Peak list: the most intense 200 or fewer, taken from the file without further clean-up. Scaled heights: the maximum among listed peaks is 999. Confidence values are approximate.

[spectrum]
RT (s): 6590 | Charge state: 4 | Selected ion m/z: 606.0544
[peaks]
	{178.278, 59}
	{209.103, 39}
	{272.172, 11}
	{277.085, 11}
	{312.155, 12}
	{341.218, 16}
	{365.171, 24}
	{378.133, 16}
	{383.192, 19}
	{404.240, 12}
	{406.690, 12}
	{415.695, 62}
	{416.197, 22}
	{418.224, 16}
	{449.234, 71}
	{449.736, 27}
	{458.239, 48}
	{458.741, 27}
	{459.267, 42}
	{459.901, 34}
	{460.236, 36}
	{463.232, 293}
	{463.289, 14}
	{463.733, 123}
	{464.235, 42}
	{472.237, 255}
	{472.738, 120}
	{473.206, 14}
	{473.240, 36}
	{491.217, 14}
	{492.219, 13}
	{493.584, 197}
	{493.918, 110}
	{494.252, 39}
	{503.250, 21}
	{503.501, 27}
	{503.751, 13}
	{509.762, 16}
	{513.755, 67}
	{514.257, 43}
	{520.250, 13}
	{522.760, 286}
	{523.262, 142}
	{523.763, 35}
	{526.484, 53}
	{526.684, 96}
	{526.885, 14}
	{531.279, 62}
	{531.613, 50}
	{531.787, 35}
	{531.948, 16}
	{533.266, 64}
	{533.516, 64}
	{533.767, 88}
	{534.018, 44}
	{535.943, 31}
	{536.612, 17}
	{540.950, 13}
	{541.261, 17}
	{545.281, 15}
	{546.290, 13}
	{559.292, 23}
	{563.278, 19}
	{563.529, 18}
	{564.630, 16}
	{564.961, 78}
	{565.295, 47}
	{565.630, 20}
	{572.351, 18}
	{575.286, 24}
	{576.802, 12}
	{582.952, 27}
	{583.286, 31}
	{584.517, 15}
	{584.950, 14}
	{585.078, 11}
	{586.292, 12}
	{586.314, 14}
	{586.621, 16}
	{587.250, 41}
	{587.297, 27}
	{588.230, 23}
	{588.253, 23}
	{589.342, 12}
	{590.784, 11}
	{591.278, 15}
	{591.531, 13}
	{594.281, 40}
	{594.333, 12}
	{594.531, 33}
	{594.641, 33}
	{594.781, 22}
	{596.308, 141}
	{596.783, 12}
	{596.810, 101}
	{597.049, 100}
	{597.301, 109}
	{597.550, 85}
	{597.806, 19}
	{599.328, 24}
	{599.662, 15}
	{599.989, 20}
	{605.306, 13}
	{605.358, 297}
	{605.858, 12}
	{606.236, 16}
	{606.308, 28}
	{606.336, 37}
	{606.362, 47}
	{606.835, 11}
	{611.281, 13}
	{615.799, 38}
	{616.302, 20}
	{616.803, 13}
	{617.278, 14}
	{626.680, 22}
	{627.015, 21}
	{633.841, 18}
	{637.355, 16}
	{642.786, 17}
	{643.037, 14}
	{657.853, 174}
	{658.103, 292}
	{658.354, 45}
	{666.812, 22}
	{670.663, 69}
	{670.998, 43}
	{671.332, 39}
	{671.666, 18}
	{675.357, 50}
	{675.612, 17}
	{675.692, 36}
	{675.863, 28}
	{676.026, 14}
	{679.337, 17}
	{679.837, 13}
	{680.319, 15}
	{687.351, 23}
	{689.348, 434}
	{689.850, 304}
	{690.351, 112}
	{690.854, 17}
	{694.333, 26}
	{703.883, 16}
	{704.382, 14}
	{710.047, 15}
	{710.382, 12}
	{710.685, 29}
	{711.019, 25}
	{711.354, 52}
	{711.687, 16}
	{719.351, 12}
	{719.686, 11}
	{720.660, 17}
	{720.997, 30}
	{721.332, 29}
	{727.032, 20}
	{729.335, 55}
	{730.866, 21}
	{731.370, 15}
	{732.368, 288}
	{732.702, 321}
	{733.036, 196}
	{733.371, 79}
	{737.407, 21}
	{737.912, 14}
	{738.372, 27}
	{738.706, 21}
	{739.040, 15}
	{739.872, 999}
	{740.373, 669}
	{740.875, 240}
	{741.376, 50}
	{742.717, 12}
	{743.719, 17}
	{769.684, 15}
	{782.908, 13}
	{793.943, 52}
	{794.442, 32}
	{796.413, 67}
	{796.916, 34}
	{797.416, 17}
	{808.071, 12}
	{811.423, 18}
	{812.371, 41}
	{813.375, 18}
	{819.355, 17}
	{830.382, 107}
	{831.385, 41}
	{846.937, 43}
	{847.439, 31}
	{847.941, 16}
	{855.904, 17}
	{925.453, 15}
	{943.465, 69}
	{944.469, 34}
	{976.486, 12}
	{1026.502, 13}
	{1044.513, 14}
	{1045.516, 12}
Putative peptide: AHPFFETITWENLHQQTPPK
How sure: 99%
Next best: none
PTMs: none | Molecular formula: C113H161N29O31 | Calculated monoisotopic mass: 2420.1913 Da | Error: -1.2 ppm | Share of listed intensity explained: 56% | Bonds covered: 9 of 19 | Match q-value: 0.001 | Stretches of unproven order: A1-H2, P3-E6, N12-L13, H14-T17, P18-K20
Marked peaks: b2 209.10, y3 341.22, b6^2 365.17, b7-H2O^2 406.69, b7^2 415.70, b7^2 M+1 416.20, y7^2 418.22, y11^3 459.90, y11^3 M+1 460.24, b8-H2O^2 463.23, b8-H2O^2 M+1 463.73, b8-H2O^2 M+2 464.24, b8^2 472.24, b8^2 M+1 472.74, b8^2 M+2 473.24, y12^3 493.58, y12^3 M+1 493.92, y12^3 M+2 494.25, b9-H2O^2 513.76, b9-H2O^2 M+1 514.26, b9^2 522.76, b9^2 M+1 523.26, b9^2 M+2 523.76, y13^3 531.28, y13^3 M+1 531.61, y9^2 531.79, y13^3 M+2 531.95, y14^3 564.96, y14^3 M+1 565.30, y14^3 M+2 565.63, y10^2 596.31, y10^2 M+1 596.81, b10^2 615.80, b10^2 M+1 616.30, b10^2 M+2 616.80, b11^2 680.32, y11^2 689.35, y11^2 M+1 689.85, y11^2 M+2 690.35, y11^2 M+3 690.85, b17^3 694.33, b6 729.34, y12-H2O^2 730.87, y12-H2O^2 M+1 731.37, y18^3 738.37, y18^3 M+1 738.71, y18^3 M+2 739.04, y12^2 739.87, y12^2 M+1 740.37, y12^2 M+2 740.88, y12^2 M+3 741.38, y13^2 796.41, y13^2 M+1 796.92, y13^2 M+2 797.42, b7-H2O 812.37, b7-H2O M+1 813.38, b7 830.38, b7 M+1 831.39, y14^2 846.94, y14^2 M+1 847.44, y14^2 M+2 847.94, b8-H2O 925.45, b8 943.47, b8 M+1 944.47, y16-NH3^2 976.49, b9-H2O 1026.50, b9 1044.51, b9 M+1 1045.52

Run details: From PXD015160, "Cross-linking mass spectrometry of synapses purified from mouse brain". Organism: Mus musculus. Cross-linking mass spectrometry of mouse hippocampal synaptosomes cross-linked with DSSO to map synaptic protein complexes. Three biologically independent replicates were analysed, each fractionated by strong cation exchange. Recorded for this sample: material: hippocampal synaptosomes; treatment: DSSO cross-linking. Digestion was done with trypsin. Instrument used: LTQ Orbitrap. Fragmentation used: CID.